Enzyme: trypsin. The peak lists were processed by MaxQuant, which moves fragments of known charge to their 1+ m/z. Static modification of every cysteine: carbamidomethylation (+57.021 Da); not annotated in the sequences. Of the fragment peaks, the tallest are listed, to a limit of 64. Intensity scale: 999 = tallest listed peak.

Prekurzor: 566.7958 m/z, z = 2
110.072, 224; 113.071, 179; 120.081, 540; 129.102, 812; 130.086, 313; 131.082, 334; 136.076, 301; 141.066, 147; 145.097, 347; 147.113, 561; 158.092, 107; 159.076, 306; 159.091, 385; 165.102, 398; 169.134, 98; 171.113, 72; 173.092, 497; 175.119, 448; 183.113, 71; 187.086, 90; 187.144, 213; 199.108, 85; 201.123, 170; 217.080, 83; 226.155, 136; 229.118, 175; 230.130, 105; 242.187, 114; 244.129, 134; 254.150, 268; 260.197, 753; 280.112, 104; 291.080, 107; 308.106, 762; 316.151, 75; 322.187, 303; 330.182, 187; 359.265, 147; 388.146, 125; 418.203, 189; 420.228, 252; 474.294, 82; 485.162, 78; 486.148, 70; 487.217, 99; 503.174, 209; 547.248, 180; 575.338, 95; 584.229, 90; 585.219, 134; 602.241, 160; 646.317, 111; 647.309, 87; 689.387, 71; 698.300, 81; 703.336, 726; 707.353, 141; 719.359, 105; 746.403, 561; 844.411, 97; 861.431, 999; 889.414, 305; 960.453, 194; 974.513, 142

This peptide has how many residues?
Length: 11 residues.

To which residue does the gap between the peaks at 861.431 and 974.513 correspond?
The gap amounts to 113.082; the matching residue is leucine or isoleucine (L/I) at residue mass 113.084.

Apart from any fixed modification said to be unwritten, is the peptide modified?
The answer is no.

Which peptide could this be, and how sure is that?
GTIDGNTDVIK (confident, 99%)

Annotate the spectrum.
y1-H2O: 129.10
y1-NH3: 130.09
a2: 131.08
b2-H2O: 141.07
y1: 147.11
b2: 159.08
y2-H2O: 242.19
b3-H2O: 254.15
y2: 260.20
internal TDV: 316.15
y3: 359.27
internal DGNT: 388.15
y4: 474.29
y5: 575.34
y6: 689.39
y7: 746.40
y8-NH3: 844.41
y8: 861.43
y9: 974.51

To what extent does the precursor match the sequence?
Theory gives m/z 566.7959; the error is then -0.1 ppm.

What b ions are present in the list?
b2.

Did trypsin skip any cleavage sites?
None were missed.